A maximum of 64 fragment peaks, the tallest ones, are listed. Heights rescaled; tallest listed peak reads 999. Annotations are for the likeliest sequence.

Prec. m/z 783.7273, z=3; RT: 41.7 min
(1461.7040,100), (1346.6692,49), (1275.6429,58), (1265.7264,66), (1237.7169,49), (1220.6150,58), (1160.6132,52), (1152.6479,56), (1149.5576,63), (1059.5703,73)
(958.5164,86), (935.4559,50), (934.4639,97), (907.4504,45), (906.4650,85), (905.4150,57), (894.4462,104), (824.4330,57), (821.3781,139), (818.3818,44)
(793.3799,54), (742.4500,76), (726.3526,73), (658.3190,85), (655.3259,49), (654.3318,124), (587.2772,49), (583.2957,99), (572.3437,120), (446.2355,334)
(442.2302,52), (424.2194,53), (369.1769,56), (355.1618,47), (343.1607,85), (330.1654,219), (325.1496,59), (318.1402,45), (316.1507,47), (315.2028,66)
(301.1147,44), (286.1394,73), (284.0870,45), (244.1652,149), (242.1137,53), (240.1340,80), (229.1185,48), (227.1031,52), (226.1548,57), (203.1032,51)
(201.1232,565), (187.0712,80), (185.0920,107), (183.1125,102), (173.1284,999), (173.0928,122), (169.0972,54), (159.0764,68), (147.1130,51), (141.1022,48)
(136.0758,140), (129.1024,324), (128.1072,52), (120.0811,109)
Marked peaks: 147.1130 = y1 | 244.1652 = y2 | 315.2028 = y3 | 572.3437 = y5 | 742.4500 = y7 | 958.5164 = y9 | 1059.5703 = y10 | 1160.6132 = y11 | 1275.6429 = y12 | 1346.6692 = y13 | 1461.7040 = y14 | 201.1232 = b2 | 330.1654 = b3 | 129.1024 = y1-H2O | 226.1548 = y2-H2O | 183.1125 = b2-H2O | 173.1284 = a2 | 141.1022 = internal-AP-CO | 159.0764 = internal-GT | 169.0972 = internal-AP | 185.0920 = internal-TT-H2O | 187.0712 = internal-DA | 203.1032 = internal-TT | 229.1185 = internal-EV | 286.1394 = internal-EVG | 316.1507 = internal-TVD
Assignment: SIEVGTTTVDADTTTDAVKEAPK
Confidence: 99%
Mods: none
Formula: C98H165N25O41
Theoretical neutral mass: 2348.1595 Da
Matched intensity: 56%
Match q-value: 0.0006
Source protein: RNA polymerase II degradation factor 1 (NFIA_065590, A1D6Q1)
Residues: 193-215
Precursor neutral mass: 2348.160 Da
Residues whose order the peaks leave open: S1-I2, V4-V9, T15-D16, A17-V18, K19-E20

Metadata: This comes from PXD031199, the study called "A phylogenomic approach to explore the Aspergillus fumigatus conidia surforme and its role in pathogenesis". Sample details: material: conidial surface peptides (trypsin shaving); medium: potato dextrose agar. Enzymatic digestion was performed using trypsin. The mass spectrometer used for acquisition was Q Exactive HF.